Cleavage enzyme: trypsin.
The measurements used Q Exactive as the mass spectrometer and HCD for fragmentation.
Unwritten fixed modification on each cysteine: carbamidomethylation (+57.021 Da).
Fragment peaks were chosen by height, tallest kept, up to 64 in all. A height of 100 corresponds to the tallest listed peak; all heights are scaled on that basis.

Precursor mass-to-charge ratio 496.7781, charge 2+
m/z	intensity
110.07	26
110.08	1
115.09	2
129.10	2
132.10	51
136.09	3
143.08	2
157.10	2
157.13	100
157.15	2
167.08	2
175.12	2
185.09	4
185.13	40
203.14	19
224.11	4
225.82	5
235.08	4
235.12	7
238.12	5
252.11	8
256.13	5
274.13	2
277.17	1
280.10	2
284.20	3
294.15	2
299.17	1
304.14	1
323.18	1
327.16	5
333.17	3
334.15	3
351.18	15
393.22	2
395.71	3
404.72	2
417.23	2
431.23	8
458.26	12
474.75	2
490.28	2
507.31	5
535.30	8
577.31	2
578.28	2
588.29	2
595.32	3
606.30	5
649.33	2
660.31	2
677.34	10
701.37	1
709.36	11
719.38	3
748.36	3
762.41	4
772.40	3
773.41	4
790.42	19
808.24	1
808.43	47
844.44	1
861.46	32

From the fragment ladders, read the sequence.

Precursor record: m/z 496.7781 | charge 2+ | neutral mass 991.542 Da.

y series from the C-terminal end, starting value H2O + H+ (19.018):
y1 132.10: +113.08 = L/I
y2 203.14: +71.04 = A
y(n) 458.26: +255.12 = a gap (residues unknown)
y(n) 595.32: +137.06 = H
y(n) 709.36: +114.04 = N
y(n) 808.43: +99.07 = V
Remainder from the last y ion to MH+: 184.12 = perhaps A + L/I (order unknown)

Reading the b ions from the N-terminus, with a proton (1.007) as the start:
b2 185.13: +184.12 = perhaps A + L/I (order unknown)
b3 284.20: +99.07 = V
b5 535.30: +251.10 = perhaps H + N (order unknown)
b7 719.38: +184.08 = perhaps P + S (order unknown)
b8 790.42: +71.04 = A
b9 861.46: +71.04 = A
Taking water and the last b ion from MH+ leaves 113.08 = L/I

Putting the steps together: <gap 184.12>VNH<gap 184.08>AAL. This is not a full sequence. Any L could be I.

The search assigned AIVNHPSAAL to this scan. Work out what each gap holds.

The gap of 184.12 is AI, calculated 184.121.
The gap of 184.08 is PS, calculated 184.085.
Whole peptide: calculated 991.545 Da, measured 991.542.

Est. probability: 99%
Marked peaks: {"110.07": "immonium H", "115.09": "internal-AA-CO", "132.10": "y1", "143.08": "internal-AA", "157.10": "internal-PS-CO", "157.13": "a2", "167.08": "internal-PS-H2O", "185.09": "internal-PS", "185.13": "b2", "203.14": "y2", "224.11": "internal-NH-CO", "235.12": "internal-HP", "238.12": "internal-PSA-H2O", "252.11": "internal-NH", "256.13": "internal-PSA", "284.20": "b3", "327.16": "internal-PSAA", "351.18": "internal-VNH", "395.71": "b8++", "404.72": "y8++", "431.23": "b9++", "458.26": "y5", "535.30": "b5", "577.31": "y6-H2O", "595.32": "y6", "701.37": "b7-H2O", "709.36": "y7", "719.38": "b7", "772.40": "b8-H2O", "790.42": "b8", "808.43": "y8", "844.44": "b9-NH3", "861.46": "b9"}